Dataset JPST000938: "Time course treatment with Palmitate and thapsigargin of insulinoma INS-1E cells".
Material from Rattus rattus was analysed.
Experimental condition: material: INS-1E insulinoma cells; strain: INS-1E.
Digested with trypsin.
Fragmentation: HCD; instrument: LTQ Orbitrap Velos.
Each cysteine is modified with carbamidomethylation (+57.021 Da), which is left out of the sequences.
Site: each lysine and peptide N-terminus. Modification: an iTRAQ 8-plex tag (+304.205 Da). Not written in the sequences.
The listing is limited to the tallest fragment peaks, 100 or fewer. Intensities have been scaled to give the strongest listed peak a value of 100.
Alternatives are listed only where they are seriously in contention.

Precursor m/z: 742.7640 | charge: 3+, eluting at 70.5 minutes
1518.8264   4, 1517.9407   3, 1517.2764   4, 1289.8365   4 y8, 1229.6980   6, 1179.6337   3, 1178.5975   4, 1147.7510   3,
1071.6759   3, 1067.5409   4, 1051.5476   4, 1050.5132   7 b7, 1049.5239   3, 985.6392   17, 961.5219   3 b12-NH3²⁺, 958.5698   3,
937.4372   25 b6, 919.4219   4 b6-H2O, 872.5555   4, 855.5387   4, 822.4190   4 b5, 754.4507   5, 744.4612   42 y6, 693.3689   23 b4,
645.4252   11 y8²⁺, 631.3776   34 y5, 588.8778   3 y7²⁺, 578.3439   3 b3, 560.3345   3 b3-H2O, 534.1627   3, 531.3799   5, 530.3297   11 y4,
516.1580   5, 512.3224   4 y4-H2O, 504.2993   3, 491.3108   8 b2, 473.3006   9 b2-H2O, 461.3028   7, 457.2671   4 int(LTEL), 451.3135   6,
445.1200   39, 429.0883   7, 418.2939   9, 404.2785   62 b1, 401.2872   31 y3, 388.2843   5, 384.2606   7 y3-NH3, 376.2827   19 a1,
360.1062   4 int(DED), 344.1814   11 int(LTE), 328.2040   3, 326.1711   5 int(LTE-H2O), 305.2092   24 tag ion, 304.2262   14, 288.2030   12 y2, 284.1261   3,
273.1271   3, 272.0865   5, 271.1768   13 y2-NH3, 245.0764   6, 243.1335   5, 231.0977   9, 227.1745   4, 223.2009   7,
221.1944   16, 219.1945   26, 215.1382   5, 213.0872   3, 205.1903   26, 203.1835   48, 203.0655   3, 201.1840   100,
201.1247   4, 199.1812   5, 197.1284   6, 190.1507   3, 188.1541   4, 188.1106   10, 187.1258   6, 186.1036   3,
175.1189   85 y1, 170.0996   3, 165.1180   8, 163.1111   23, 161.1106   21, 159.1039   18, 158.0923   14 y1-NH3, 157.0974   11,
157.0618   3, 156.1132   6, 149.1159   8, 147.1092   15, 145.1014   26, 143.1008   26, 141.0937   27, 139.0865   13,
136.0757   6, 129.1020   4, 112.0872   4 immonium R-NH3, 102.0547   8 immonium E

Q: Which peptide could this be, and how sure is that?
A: VSSDEDLKLTELLR (confident, 99%)

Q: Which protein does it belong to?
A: Sorting nexin-5 (Snx5, B1H267, Rattus norvegicus), residues 283 to 296; the same sequence is also encoded elsewhere (other genes: 1).

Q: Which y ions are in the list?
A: y1, y2, y3, y4, y5, y6, y7 and y8.